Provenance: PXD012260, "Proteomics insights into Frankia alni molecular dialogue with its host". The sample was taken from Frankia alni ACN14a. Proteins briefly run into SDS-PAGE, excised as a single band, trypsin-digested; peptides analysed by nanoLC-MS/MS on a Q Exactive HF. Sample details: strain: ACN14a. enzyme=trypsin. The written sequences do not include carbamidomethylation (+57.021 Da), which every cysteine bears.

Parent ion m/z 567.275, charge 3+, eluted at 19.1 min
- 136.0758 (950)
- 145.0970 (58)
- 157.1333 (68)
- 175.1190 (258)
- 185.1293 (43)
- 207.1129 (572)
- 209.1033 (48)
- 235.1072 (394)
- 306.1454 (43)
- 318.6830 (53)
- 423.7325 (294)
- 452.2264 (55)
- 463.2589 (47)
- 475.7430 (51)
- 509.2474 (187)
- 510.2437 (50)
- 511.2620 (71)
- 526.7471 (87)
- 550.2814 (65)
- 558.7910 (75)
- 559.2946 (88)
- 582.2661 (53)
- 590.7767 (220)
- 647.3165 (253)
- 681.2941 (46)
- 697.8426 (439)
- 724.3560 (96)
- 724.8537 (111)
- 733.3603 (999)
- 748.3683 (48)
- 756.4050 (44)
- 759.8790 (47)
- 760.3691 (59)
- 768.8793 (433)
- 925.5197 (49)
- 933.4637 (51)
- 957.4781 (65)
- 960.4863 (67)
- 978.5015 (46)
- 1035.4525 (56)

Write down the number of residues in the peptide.
Peptide length = 15 residues.

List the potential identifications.
YAATIQSQRGDYNGR - secure

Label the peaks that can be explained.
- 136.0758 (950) imm. Y
- 145.0970 (58) ?
- 157.1333 (68) ?
- 175.1190 (258) y1+
- 185.1293 (43) ?
- 207.1129 (572) a2+
- 209.1033 (48) ?
- 235.1072 (394) b2+
- 306.1454 (43) b3+
- 318.6830 (53) ?
- 423.7325 (294) ?
- 452.2264 (55) ?
- 463.2589 (47) ?
- 475.7430 (51) ?
- 509.2474 (187) y4+
- 510.2437 (50) ?
- 511.2620 (71) ?
- 526.7471 (87) y9++
- 550.2814 (65) ?
- 558.7910 (75) ?
- 559.2946 (88) ?
- 582.2661 (53) y10-NH3++
- 590.7767 (220) y10++
- 647.3165 (253) y11++
- 681.2941 (46) y6+
- 697.8426 (439) y12++
- 724.3560 (96) y13-H2O++
- 724.8537 (111) y13-NH3++
- 733.3603 (999) y13++
- 748.3683 (48) ?
- 756.4050 (44) ?
- 759.8790 (47) y14-H2O++
- 760.3691 (59) y14-NH3++
- 768.8793 (433) y14++
- 925.5197 (49) ?
- 933.4637 (51) ?
- 957.4781 (65) ?
- 960.4863 (67) ?
- 978.5015 (46) ?
- 1035.4525 (56) y9-NH3+

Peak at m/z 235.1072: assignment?
You are looking at b2+ at m/z 235.1072, which corresponds to the first 2 residues (YA), charge 1+.

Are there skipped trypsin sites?
Yes: after R9 (1 in all).